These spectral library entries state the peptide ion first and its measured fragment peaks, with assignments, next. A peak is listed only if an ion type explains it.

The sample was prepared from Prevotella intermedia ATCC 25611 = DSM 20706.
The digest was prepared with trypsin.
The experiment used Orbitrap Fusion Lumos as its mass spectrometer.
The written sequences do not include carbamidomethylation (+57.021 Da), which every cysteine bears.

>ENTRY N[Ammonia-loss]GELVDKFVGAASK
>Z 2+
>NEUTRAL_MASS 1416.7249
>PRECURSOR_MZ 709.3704
[102.055,6](immonium E) [120.080,9](immonium F)
[129.102,42](y_1-H2O+) [130.086,13](y_1-NH3+)
[147.113,33](y_1+) [185.165,13](int(LV-CO))
[187.071,14](int(GE)) [213.160,10](int(LV))
[215.139,8](int(EL-CO)) [216.134,10](y_2-H2O+)
[234.145,54](y_2+) [243.133,6](int(EL))
[300.155,23](int(GEL)) [305.182,41](y_3+)
[376.219,13](y_4+) [433.241,100](y_5+)
[514.298,6](y_6-H2O+) [532.309,53](y_6+)
[660.862,17](y_13++) [679.378,100](y_7+)
[721.350,13](b_7-H2O+) [739.360,12](b_7+)
[886.431,16](b_8+) [922.498,17](y_9+)
[985.499,7](b_9+)
Confidence: fairly high, 90%